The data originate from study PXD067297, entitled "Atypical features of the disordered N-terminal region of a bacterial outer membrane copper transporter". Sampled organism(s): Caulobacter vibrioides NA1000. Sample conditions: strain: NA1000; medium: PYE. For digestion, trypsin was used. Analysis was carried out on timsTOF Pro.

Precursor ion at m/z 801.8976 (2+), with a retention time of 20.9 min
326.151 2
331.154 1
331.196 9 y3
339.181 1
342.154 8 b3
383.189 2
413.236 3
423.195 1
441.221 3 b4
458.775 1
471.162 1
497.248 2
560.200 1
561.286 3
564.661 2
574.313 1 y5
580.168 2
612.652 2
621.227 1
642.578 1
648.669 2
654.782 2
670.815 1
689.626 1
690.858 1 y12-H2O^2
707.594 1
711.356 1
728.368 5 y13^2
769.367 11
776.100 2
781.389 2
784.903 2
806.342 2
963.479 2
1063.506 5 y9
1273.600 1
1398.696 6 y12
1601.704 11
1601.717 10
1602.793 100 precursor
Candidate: FGHVVTC(cam)IDKDPSK
Est. probability: 99%
Chemical formula: C70H111N19O22S | Calculated monoisotopic mass: 1601.7872 Da | Matched intensity: 64% | Backbone bonds with an ion: 7 of 13 | Observed mass: 1601.781 Da | Termini: one end was not made by the enzyme